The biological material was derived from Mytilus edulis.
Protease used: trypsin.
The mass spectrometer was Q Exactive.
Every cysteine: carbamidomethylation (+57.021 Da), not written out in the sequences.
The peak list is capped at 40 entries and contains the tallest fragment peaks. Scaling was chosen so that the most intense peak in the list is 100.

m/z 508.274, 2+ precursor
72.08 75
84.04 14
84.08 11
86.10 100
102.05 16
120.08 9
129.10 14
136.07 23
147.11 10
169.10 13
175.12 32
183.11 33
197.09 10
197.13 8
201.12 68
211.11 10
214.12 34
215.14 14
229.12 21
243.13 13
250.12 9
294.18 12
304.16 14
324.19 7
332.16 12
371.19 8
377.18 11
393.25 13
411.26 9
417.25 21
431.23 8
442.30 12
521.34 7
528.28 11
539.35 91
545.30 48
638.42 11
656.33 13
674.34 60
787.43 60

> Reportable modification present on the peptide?
No modifications to list.

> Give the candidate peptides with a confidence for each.
EVLEQIER
P(correct): 99%
Not ruled out: none in contention

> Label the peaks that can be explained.
y1 = 175.12 | y2 = 304.16 | y3 = 417.25 | y4 = 545.30 | y5 = 674.34 | y6 = 787.43 | b2 = 229.12 | y4-NH3 = 528.28 | y5-H2O = 656.33 | b2-H2O = 211.11 | b3-H2O = 324.19 | a1 = 102.05 | a2 = 201.12 | internal LE-CO = 215.14 | internal LE = 243.13 | internal LEQ = 371.19 | immonium V = 72.08 | immonium E-H2O = 84.04 | immonium L/I = 86.10